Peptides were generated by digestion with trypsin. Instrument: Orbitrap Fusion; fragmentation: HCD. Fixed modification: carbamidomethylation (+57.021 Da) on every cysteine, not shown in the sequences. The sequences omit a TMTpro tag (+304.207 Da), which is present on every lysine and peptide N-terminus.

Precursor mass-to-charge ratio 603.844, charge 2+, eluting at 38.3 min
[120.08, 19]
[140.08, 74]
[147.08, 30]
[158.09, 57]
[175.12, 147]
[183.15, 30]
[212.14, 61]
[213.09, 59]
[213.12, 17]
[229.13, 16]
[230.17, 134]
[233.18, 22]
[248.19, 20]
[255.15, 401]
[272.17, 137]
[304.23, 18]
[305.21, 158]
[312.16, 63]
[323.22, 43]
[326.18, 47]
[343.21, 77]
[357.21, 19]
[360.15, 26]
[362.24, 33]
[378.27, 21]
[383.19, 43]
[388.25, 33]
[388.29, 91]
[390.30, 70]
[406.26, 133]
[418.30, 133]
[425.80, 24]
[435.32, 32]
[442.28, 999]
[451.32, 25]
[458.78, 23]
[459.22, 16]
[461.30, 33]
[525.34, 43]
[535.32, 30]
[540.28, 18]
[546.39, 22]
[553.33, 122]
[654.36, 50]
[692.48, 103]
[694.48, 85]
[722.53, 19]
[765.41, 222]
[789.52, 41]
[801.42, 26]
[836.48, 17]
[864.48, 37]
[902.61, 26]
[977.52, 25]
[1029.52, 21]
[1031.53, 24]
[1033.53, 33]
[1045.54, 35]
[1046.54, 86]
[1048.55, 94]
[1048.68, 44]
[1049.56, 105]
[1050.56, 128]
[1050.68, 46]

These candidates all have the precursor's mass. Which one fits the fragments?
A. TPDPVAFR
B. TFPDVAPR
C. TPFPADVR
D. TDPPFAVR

Option B, TFPDVAPR.

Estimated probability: 0.99
Peak assignments:
  442.28 y4
  255.15 y2-NH3
  765.41 b4
  305.21 intact tag
  175.12 y1
  272.17 y2
  406.26 b1
  553.33 b2
  343.21 y3
  312.16 PDV internal
  213.09 PD internal
  158.09 y1-NH3
  654.36 y6
  326.18 y3-NH3
  525.34 a2
  383.19 PDVA internal
  864.48 b5
  535.32 b2-H2O
  801.42 y7
  360.15 FPD internal
  378.27 a1
  120.08 F immonium
  540.28 y5-NH3
  836.48 a5
  459.22 FPDV internal